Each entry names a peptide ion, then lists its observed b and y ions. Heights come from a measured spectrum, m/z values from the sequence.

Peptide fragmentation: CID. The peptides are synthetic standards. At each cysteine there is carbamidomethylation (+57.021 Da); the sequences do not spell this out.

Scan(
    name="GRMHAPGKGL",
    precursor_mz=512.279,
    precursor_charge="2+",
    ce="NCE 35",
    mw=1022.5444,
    MZ=[214.130, 317.218, 325.663, 340.198, 345.170, 354.174, 374.240, 418.221, 446.732, 471.293, 482.229, 483.769, 542.330, 553.266, 650.319, 679.389, 707.341, 810.429, 835.436, 892.457],
    rel_int=[41, 77, 36, 83, 16, 136, 46, 999, 701, 671, 320, 45, 100, 985, 13, 28, 59, 16, 30, 5],
    ion=["b(2)", "y(3)", "b(6)²⁺", "y(7)²⁺", "b(3)", "b(7)²⁺", "y(4)", "b(8)²⁺", "b(9)²⁺", "y(5)", "b(4)", "y(9)²⁺", "y(6)", "b(5)", "b(6)", "y(7)", "b(7)", "y(8)", "b(8)", "b(9)"]
)

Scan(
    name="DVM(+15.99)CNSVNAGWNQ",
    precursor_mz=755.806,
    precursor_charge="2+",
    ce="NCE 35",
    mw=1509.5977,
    MZ=[261.119, 362.138, 447.199, 504.220, 522.169, 575.257, 636.212, 689.300, 723.244, 788.369, 822.312, 875.401, 936.355, 989.444, 1007.392, 1064.414, 1149.474, 1250.493, 1296.510, 1364.536, 1395.578],
    rel_int=[144, 46, 66, 249, 44, 270, 110, 999, 606, 141, 470, 166, 211, 75, 350, 67, 98, 417, 5, 347, 2],
    ion=["y(2)", "b(3)", "y(3)", "y(4)", "b(4)", "y(5)", "b(5)", "y(6)", "b(6)", "y(7)", "b(7)", "y(8)", "b(8)", "y(9)", "b(9)", "b(10)", "y(10)", "b(11)", "y(11)", "b(12)", "y(12)"]
)

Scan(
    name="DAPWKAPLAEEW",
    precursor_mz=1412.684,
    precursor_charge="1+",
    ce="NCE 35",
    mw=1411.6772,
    MZ=[463.182, 470.203, 534.219, 598.298, 647.304, 669.336, 744.356, 766.388, 815.393, 879.472, 943.488, 950.509, 1079.552, 1129.568, 1208.595, 1226.620, 1297.658],
    rel_int=[3, 14, 8, 43, 4, 305, 322, 9, 284, 44, 185, 93, 117, 67, 312, 500, 999],
    ion=["y(3)", "b(4)", "y(4)", "b(5)", "y(5)", "b(6)", "y(6)", "b(7)", "y(7)", "b(8)", "y(8)", "b(9)", "b(10)", "y(9)", "b(11)", "y(10)", "y(11)"]
)

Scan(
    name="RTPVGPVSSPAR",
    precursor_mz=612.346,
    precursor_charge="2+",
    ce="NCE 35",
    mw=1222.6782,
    MZ=[175.119, 246.156, 258.156, 304.679, 343.209, 354.214, 355.209, 357.201, 397.730, 430.241, 435.246, 441.246, 454.277, 483.772, 489.772, 511.299, 517.273, 525.291, 534.296, 608.352, 616.341, 707.420, 713.394, 770.416, 794.452, 869.484, 881.484, 966.537, 978.537, 1049.574, 1067.584],
    rel_int=[65, 11, 113, 22, 130, 26, 41, 14, 9, 74, 12, 10, 158, 162, 39, 148, 74, 56, 102, 2, 4, 265, 183, 356, 135, 56, 517, 999, 14, 617, 717],
    ion=["y(1)", "y(2)", "b(2)", "b(6)²⁺", "y(3)", "b(7)²⁺", "b(3)", "y(7)²⁺", "b(8)²⁺", "y(4)", "y(9)²⁺", "b(9)²⁺", "b(4)", "y(10)²⁺", "b(10)²⁺", "b(5)", "y(5)", "b(11)²⁺", "y(11)²⁺", "b(6)", "y(6)", "b(7)", "y(7)", "y(8)", "b(8)", "y(9)", "b(9)", "y(10)", "b(10)", "b(11)", "y(11)"]
)

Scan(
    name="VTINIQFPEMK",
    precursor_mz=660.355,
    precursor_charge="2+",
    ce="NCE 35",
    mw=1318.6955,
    MZ=[201.123, 278.153, 314.207, 390.191, 407.196, 428.250, 446.733, 503.755, 504.249, 541.334, 560.297, 610.821, 651.317, 669.393, 779.376, 816.461, 892.460, 913.514, 1006.503, 1042.557, 1119.587, 1173.597, 1220.634],
    rel_int=[31, 60, 16, 5, 32, 74, 10, 15, 681, 179, 365, 78, 999, 44, 623, 150, 188, 12, 332, 52, 167, 85, 16],
    ion=["b(2)", "y(2)", "b(3)", "y(6)²⁺", "y(3)", "b(4)", "y(7)²⁺", "y(8)²⁺", "y(4)", "b(5)", "y(9)²⁺", "y(10)²⁺", "y(5)", "b(6)", "y(6)", "b(7)", "y(7)", "b(8)", "y(8)", "b(9)", "y(9)", "b(10)", "y(10)"]
)

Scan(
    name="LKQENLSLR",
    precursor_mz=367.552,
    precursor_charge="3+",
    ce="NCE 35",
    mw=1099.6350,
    MZ=[144.605, 175.119, 185.626, 188.121, 242.186, 244.663, 250.147, 288.203, 301.685, 307.169, 366.206, 370.245, 375.235, 407.227, 430.235, 488.319, 494.283, 499.287, 602.362, 613.330, 726.414, 731.405, 813.446, 859.463],
    rel_int=[3, 57, 2, 39, 47, 72, 19, 287, 30, 96, 1, 5, 999, 29, 93, 183, 289, 64, 14, 106, 12, 1, 2, 4],
    ion=["y(2)²⁺", "y(1)", "b(3)²⁺", "y(3)²⁺", "b(2)", "y(4)²⁺", "b(4)²⁺", "y(2)", "y(5)²⁺", "b(5)²⁺", "y(6)²⁺", "b(3)", "y(3)", "b(7)²⁺", "y(7)²⁺", "y(4)", "y(8)²⁺", "b(4)", "y(5)", "b(5)", "b(6)", "y(6)", "b(7)", "y(7)"]
)

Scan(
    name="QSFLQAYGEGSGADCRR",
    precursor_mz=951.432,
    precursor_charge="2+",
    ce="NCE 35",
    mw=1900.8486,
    MZ=[331.220, 363.166, 439.698, 476.250, 491.251, 504.220, 532.731, 604.309, 606.278, 614.262, 649.781, 675.346, 677.315, 713.810, 734.336, 770.352, 821.368, 838.409, 843.886, 864.376, 878.390, 887.402, 895.431, 1007.432, 1024.473, 1064.454, 1081.495, 1168.527, 1225.548, 1227.517, 1296.585, 1298.554, 1411.612, 1426.613, 1539.697, 1571.643, 1727.744],
    rel_int=[18, 41, 17, 35, 999, 15, 23, 27, 28, 32, 61, 49, 19, 33, 47, 121, 170, 41, 114, 48, 444, 160, 59, 102, 108, 50, 31, 52, 6, 19, 19, 33, 290, 23, 6, 1, 53],
    ion=["y(2)", "b(3)", "y(8)²⁺", "b(4)", "y(3)", "y(9)²⁺", "y(10)²⁺", "b(5)", "y(4)", "y(11)²⁺", "y(12)²⁺", "b(6)", "y(5)", "y(13)²⁺", "y(6)", "y(14)²⁺", "y(7)", "b(7)", "y(15)²⁺", "b(16)²⁺", "y(8)", "y(16)²⁺", "b(8)", "y(9)", "b(9)", "y(10)", "b(10)", "b(11)", "b(12)", "y(11)", "b(13)", "y(12)", "b(14)", "y(13)", "y(14)", "b(15)", "b(16)"]
)

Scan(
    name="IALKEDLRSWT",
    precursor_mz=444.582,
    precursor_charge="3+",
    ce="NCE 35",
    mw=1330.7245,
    MZ=[185.128, 213.657, 275.143, 278.179, 298.213, 306.145, 331.685, 335.692, 389.198, 392.234, 393.177, 426.307, 453.719, 470.285, 513.801, 517.767, 549.278, 555.350, 574.309, 606.840, 609.828, 662.362, 670.377, 777.389, 783.461, 906.432, 939.562, 1034.526],
    rel_int=[117, 1, 2, 3, 9, 5, 13, 15, 2, 7, 5, 11, 1, 54, 9, 53, 34, 4, 999, 305, 652, 23, 60, 7, 1, 20, 3, 1],
    ion=["b(2)", "b(4)²⁺", "y(4)²⁺", "b(5)²⁺", "b(3)", "y(2)", "y(5)²⁺", "b(6)²⁺", "y(6)²⁺", "b(7)²⁺", "y(3)", "b(4)", "y(7)²⁺", "b(8)²⁺", "b(9)²⁺", "y(8)²⁺", "y(4)", "b(5)", "y(9)²⁺", "b(10)²⁺", "y(10)²⁺", "y(5)", "b(6)", "y(6)", "b(7)", "y(7)", "b(8)", "y(8)"]
)

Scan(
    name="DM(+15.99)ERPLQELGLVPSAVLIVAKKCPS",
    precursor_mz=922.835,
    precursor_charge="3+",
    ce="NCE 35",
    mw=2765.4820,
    MZ=[263.070, 310.165, 363.133, 392.112, 395.218, 451.760, 491.228, 508.229, 508.302, 548.213, 557.836, 564.771, 593.282, 593.355, 619.323, 636.871, 645.266, 649.824, 685.397, 690.360, 699.358, 734.931, 747.885, 758.350, 789.429, 791.401, 791.473, 819.984, 826.919, 876.453, 876.526, 886.409, 902.513, 932.995, 989.538, 1015.451, 1015.597, 1039.072, 1061.619, 1074.590, 1110.145, 1114.665, 1128.535, 1138.638, 1185.557, 1185.702, 1188.196, 1202.685, 1252.717, 1272.734, 1282.701, 1298.641, 1326.235, 1331.227, 1369.787, 1397.709, 1468.856, 1494.762, 1581.794, 1581.940, 1638.961, 1652.831, 1751.900, 1752.045, 1864.984, 1978.068],
    rel_int=[1, 6, 92, 13, 18, 61, 110, 122, 122, 65, 63, 48, 710, 710, 200, 34, 20, 681, 941, 340, 331, 197, 47, 62, 462, 89, 89, 72, 134, 231, 231, 210, 562, 52, 175, 479, 479, 55, 7, 61, 54, 155, 107, 46, 303, 303, 28, 360, 8, 42, 299, 283, 4, 1, 999, 841, 44, 5, 11, 11, 10, 16, 22, 22, 9, 3],
    ion=["b(2)", "y(5)²⁺", "y(3)", "b(3)", "y(7)²⁺", "y(8)²⁺", "y(4)", "b(8)²⁺", "y(9)²⁺", "b(4)", "y(10)²⁺", "b(9)²⁺", "b(10)²⁺", "y(11)²⁺", "y(5)", "y(12)²⁺", "b(5)", "b(11)²⁺", "y(13)²⁺", "y(6)", "b(12)²⁺", "y(14)²⁺", "b(13)²⁺", "b(6)", "y(7)", "b(14)²⁺", "y(15)²⁺", "y(16)²⁺", "b(15)²⁺", "b(16)²⁺", "y(17)²⁺", "b(7)", "y(8)", "b(17)²⁺", "b(18)²⁺", "b(8)", "y(9)", "b(19)²⁺", "y(20)²⁺", "b(20)²⁺", "y(21)²⁺", "y(10)", "b(9)", "b(21)²⁺", "b(10)", "y(11)", "y(22)²⁺", "b(22)²⁺", "y(23)²⁺", "y(12)", "b(23)²⁺", "b(11)", "y(24)²⁺", "b(24)²⁺", "y(13)", "b(12)", "y(14)", "b(13)", "b(14)", "y(15)", "y(16)", "b(15)", "b(16)", "y(17)", "b(17)", "b(18)"]
)

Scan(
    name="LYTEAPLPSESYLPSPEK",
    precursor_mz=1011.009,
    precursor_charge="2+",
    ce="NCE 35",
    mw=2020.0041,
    MZ=[373.208, 378.202, 460.240, 507.245, 525.261, 557.293, 578.282, 617.304, 670.377, 673.846, 675.335, 722.372, 757.891, 788.419, 822.412, 833.440, 872.936, 885.472, 920.472, 954.467, 972.504, 1049.515, 1101.546, 1136.547, 1188.578, 1233.600, 1346.684, 1351.642, 1443.737, 1464.726, 1514.774, 1561.778, 1643.816, 1648.810, 1744.864, 1745.863, 1874.906],
    rel_int=[37, 15, 14, 20, 3, 192, 119, 9, 54, 8, 27, 84, 87, 224, 21, 15, 143, 7, 51, 22, 20, 23, 32, 12, 17, 619, 25, 12, 999, 155, 112, 9, 13, 25, 11, 12, 11],
    ion=["y(3)", "b(3)", "y(4)", "b(4)", "y(9)²⁺", "y(5)", "b(5)", "y(11)²⁺", "y(6)", "y(12)²⁺", "b(6)", "y(13)²⁺", "y(14)²⁺", "b(7)", "y(15)²⁺", "y(7)", "y(16)²⁺", "b(8)", "y(8)", "y(17)²⁺", "b(9)", "y(9)", "b(10)", "y(10)", "b(11)", "y(11)", "y(12)", "b(12)", "y(13)", "b(13)", "y(14)", "b(14)", "y(15)", "b(15)", "y(16)", "b(16)", "b(17)"]
)

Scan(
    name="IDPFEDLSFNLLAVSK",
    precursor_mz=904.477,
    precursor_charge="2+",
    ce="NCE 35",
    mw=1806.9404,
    MZ=[326.171, 333.213, 404.250, 446.269, 473.239, 517.334, 546.327, 602.282, 630.419, 668.361, 717.309, 741.896, 744.461, 790.422, 830.393, 847.935, 891.530, 917.425, 978.562, 1064.494, 1091.646, 1178.536, 1206.673, 1291.620, 1335.715, 1404.705, 1475.742, 1482.784, 1574.810, 1579.837, 1661.842],
    rel_int=[3, 13, 20, 1, 13, 16, 1, 64, 5, 6, 25, 29, 19, 999, 109, 58, 39, 17, 147, 19, 46, 6, 125, 13, 39, 19, 14, 6, 22, 8, 6],
    ion=["b(3)", "y(3)", "y(4)", "y(8)²⁺", "b(4)", "y(5)", "y(10)²⁺", "b(5)", "y(6)", "y(12)²⁺", "b(6)", "y(13)²⁺", "y(7)", "y(14)²⁺", "b(7)", "y(15)²⁺", "y(8)", "b(8)", "y(9)", "b(9)", "y(10)", "b(10)", "y(11)", "b(11)", "y(12)", "b(12)", "b(13)", "y(13)", "b(14)", "y(14)", "b(15)"]
)

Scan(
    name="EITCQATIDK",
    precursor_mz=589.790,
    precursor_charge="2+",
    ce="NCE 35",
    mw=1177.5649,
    MZ=[243.134, 262.140, 274.158, 338.187, 344.182, 375.224, 418.203, 468.726, 476.271, 504.212, 525.268, 547.309, 632.271, 675.367, 703.308, 804.356, 835.398, 917.440, 936.445, 1032.467, 1049.530],
    rel_int=[103, 658, 5, 15, 40, 323, 133, 999, 519, 40, 31, 470, 35, 268, 86, 49, 276, 90, 513, 67, 2],
    ion=["b(2)", "y(2)", "y(5)²⁺", "y(6)²⁺", "b(3)", "y(3)", "y(7)²⁺", "y(8)²⁺", "y(4)", "b(4)", "y(9)²⁺", "y(5)", "b(5)", "y(6)", "b(6)", "b(7)", "y(7)", "b(8)", "y(8)", "b(9)", "y(9)"]
)